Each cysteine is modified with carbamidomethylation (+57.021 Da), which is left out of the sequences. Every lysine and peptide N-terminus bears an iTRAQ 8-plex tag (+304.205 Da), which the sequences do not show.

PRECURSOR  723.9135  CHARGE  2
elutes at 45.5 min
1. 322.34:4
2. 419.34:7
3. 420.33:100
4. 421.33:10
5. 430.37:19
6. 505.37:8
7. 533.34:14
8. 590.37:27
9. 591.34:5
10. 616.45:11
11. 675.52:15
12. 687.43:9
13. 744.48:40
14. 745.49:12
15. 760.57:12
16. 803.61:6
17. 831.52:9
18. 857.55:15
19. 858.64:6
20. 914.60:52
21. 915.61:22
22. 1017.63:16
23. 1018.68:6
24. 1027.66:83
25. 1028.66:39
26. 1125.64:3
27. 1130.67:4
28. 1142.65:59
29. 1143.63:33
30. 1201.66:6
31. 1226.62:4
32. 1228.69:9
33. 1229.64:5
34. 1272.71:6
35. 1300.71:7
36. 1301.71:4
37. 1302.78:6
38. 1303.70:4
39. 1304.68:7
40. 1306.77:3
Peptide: DLGLGAGELAAR (confidence 99%)
Modified residues: only the fixed ones | Precursor error: -1.4 ppm | Share of listed intensity explained: 78% | Bond coverage: 10 of 11 | Measured neutral mass: 1445.812 Da
Explained peaks: b1 420.33, y11 1027.66, y10 914.60, y8 744.48, y11 13C 1028.66, b3 590.37, y10 13C 915.61, y4 430.37, b8 1017.63, y9 857.55, a4 675.52, b2 533.34, b5 760.57, y8 13C 745.49, y6 616.45, b1 13C 421.33, b6 831.52, y7 687.43, a2 505.37, b11 1272.71, b10 1201.66, y9 13C 858.64, b8 13C 1018.68, a6 803.61, b3 13C 591.34, b9 1130.67

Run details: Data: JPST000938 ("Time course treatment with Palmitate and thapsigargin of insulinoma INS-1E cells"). Origin (species): Rattus rattus. Conditions of this sample: material: INS-1E insulinoma cells; strain: INS-1E. Proteins were proteolysed with trypsin. Fragmentation by CID; spectra measured on LTQ Orbitrap Velos. MS2 resolution: low (0.5 m/z tolerance).